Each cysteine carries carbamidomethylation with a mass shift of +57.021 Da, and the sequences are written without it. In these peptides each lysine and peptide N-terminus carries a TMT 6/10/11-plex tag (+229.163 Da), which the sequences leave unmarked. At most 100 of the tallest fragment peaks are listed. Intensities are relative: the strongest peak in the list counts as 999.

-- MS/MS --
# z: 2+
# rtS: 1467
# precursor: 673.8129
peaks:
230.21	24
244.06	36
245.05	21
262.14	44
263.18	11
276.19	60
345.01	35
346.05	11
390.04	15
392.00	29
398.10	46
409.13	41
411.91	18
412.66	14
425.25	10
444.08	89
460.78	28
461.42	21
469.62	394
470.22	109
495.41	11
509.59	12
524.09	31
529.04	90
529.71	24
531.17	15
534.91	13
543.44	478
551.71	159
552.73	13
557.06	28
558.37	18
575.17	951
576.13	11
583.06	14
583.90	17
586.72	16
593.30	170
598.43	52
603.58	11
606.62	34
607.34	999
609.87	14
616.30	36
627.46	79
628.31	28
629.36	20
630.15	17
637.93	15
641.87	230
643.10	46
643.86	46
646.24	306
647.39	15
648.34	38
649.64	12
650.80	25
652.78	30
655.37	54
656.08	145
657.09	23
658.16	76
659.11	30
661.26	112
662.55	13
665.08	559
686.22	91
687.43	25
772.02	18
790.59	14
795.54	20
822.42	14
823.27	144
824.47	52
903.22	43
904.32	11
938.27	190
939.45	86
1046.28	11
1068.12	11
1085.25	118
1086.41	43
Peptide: VDNQHDFQD, 99%
Mods: only the fixed ones; Formula: C54[13C]4H84N15[15N]O21; Monoisotopic mass: 1345.6101 Da; Cleavages seen: 6 of 8; Measured neutral mass: 1345.611 Da; Cleavage: one end was not made by the enzyme; Stretches of unproven order: V1-D2, N3-Q4
Interpreted peaks:
392.00  y3-NH3
409.13  y3
444.08  b2
469.62  b6²⁺
524.09  y4
543.44  b7²⁺
607.34  b8²⁺
661.26  y5
665.08  prec-H2O²⁺
686.22  b4
823.27  b5
903.22  y7
904.32  y7+i
938.27  b6
939.45  b6+i
1085.25  b7
1086.41  b7+i

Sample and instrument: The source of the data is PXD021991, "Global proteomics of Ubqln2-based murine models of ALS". The study covers Homo sapiens and Mus musculus. Urea lysis, reduction/alkylation, methanol-chloroform precipitation, LysC/trypsin digestion, TMT10-plex labelling, basic-pH reversed-phase fractionation (12 fractions), nanoLC C18 with SPS-MS3 on an Orbitrap Fusion. Conditions of this sample: material: hippocampus; tmt channels: Ubqln2 knockout and wild type littermates mixed; method: TMT10-plex SPS-MS3, Orbitrap Fusion; fraction: 8. Peptides were produced with trypsin as the protease. Fragmentation method: CID. MS2 resolution: low (0.5 m/z tolerance).